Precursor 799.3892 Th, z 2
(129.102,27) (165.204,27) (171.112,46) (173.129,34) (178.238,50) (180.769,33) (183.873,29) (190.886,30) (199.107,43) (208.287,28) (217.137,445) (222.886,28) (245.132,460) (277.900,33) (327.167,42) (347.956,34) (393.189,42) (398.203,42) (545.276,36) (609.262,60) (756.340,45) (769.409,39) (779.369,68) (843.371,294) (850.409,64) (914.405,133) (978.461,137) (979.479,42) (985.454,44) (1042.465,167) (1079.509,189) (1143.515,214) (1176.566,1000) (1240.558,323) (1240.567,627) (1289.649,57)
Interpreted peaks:
- 171.112: int PT-CO
- 199.107: int PT
- 217.137: a_2
- 245.132: b_2
- 327.167: int PTGA
- 393.189: y_3
- 398.203: int PTGAA
- 609.262: y_5
- 756.340: y_6
- 779.369: y_7-CH4SO
- 843.371: y_7
- 850.409: y_8-CH4SO
- 914.405: y_8
- 978.461: y_10-CH4SO
- 985.454: y_9
- 1042.465: y_10
- 1079.509: y_11-CH4SO
- 1143.515: y_11
- 1176.566: y_12-CH4SO
- 1240.558: y_12
- 1289.649: y_13-CH4SO
Possible identities:
  MILPTGAASFSEAM[Oxidation]R	firm
Chemical formula: C68H112N18O22S2 | Theoretical neutral mass: 1596.7640 Da | Precursor error: -0.1 ppm | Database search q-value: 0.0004 | Observed mass: 1596.764 Da | Specificity: one end was not made by the enzyme

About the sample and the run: The study covers Spodoptera frugiperda and Trichoplusia ni. Protease used: trypsin. Note that fragments of known charge are reported as if singly charged.